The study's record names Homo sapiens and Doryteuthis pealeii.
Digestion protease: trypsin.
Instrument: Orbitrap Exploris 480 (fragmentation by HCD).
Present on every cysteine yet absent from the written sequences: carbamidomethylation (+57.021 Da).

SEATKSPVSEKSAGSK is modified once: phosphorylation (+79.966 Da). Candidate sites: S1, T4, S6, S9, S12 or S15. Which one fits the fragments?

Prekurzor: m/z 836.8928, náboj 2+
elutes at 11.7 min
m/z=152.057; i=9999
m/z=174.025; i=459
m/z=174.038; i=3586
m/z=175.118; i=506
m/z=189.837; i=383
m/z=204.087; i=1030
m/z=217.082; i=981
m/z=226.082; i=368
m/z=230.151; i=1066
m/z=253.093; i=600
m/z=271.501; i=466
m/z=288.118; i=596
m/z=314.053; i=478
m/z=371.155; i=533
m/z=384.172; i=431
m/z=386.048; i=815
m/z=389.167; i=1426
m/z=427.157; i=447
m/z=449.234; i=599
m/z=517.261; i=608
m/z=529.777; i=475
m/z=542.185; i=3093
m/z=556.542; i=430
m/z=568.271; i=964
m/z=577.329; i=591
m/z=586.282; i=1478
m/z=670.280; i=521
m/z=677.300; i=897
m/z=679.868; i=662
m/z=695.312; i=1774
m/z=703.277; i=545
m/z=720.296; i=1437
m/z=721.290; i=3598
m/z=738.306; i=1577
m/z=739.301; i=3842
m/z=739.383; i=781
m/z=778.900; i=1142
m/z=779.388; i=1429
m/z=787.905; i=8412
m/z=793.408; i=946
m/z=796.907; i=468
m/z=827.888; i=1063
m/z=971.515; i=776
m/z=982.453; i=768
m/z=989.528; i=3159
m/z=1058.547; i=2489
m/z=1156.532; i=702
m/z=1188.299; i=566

b4 at 389.167, b5 at 517.261 and y11 at 1156.532 can be explained by S6 but not by T4. The assignment to S6 agrees with y8 at 793.408 and y10 at 989.528, while the assignment to S9 does not. b2 at 217.082, b4 at 389.167 and y11 at 1156.532 will fit S6 but will not fit S1. With the modification at S6, the peptide reads SEATKS(ph)PVSEKSAGSK.

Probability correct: 0.99
Matched peaks: 787.905: prec-H3PO4^2 | 989.528: y10 | 1058.547: y11-H3PO4 | 586.282: b6-H3PO4 | 389.167: b4 | 827.888: prec-H2O^2 | 217.082: b2 | 793.408: y8 | 971.515: y10-H2O | 1156.532: y11 | 679.868: y14-H3PO4^2 | 517.261: b5 | 449.234: y5 | 288.118: b3 | 577.329: y6 | 371.155: b4-H2O | 529.777: y11-H3PO4^2